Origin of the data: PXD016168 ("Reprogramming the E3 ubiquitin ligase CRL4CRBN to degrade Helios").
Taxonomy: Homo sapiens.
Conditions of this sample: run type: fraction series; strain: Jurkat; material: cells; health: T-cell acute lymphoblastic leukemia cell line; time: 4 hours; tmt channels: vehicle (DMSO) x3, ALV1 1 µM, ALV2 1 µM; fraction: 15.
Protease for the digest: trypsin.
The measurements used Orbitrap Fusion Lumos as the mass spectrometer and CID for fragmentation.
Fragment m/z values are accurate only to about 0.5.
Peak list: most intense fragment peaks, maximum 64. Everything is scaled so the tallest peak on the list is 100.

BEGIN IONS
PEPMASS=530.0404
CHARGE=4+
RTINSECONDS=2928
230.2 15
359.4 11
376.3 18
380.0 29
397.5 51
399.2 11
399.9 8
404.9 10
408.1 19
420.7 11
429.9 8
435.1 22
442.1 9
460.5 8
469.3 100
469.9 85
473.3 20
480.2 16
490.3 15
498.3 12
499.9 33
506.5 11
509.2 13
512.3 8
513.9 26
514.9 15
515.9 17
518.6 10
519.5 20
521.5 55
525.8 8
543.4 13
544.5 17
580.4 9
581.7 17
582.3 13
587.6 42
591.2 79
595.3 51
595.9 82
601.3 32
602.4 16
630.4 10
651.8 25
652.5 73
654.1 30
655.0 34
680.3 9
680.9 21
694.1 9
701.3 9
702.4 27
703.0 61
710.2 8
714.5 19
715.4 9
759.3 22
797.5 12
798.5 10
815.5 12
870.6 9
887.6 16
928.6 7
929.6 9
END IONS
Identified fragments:
y1	376.3
y3	652.5
y7^2	595.3
y7^3	397.5
y9^2	702.4
y10^2	759.3
y10^3	506.5
y12^2	887.6
b2	473.3
b3	601.3
b4	714.5
b5	815.5
b6	928.6
b8^2	591.2
y5-H2O^2	460.5
b5-H2O	797.5
parent-H2O^4	525.8
b3 13C	602.4
b4 13C	715.4
Peptide call: (tmt)-NEQLTLHDERFEK(tmt) (confidence 99%)
Modified residues: a TMT 6/10/11-plex tag on the N-terminus and a TMT 6/10/11-plex tag on K13 | Molecular formula: C87[13C]8H151N23[15N]2O29 | Species: Homo sapiens | Neutral mass: 2116.132 Da | Order not fixed by the main ion series: H7-D8, E9-R10, F11-E12